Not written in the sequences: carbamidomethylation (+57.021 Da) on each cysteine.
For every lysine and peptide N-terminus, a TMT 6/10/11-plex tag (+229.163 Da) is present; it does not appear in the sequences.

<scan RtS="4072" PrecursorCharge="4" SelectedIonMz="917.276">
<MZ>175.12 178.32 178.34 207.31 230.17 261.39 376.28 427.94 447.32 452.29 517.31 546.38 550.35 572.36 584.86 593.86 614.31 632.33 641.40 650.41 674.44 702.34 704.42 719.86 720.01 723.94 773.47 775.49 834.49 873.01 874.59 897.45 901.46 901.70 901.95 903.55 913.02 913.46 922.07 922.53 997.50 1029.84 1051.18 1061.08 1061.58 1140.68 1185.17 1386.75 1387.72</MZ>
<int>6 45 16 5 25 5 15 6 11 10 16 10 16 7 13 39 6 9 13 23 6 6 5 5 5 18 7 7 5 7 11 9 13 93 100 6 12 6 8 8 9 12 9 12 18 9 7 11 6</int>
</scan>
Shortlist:
1. KATGSPVSIFVYDVKPGAEEQTQVAK | probable
Mods: only the fixed ones
Share of listed intensity explained: 39%
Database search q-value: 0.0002
From protein: N-terminal kinase-like protein (SCYL1, Q96KG9)
Taxon: Homo sapiens
Residues whose order the peaks leave open: K1-S5, P6-V7, Y12-K15, P16-Q21
Marked peaks:
whole tag: 230.17
y(1): 376.28
y(2): 447.32
b(5)(2+): 452.29
y(3): 546.38
b(7)(2+): 550.35
int DVK: 572.36
b(8)-H2O(2+): 584.86
b(8)(2+): 593.86
b(9)-H2O(2+): 641.40
b(9)(2+): 650.41
y(4): 674.44
b(10)(2+): 723.94
b(11)(2+): 773.47
y(5): 775.49
prec-NH3(4+): 913.02
y(15)(2+): 1061.08
y(15)(2+)+i: 1061.58
b(15)(2+): 1140.68
y(11): 1386.75

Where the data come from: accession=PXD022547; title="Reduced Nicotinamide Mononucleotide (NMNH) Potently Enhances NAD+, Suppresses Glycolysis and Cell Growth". The sample was obtained from Homo sapiens. Conditions of this sample: material: cultured cells. Protein digestion was performed with trypsin. Instrument: Orbitrap Fusion Lumos, HCD.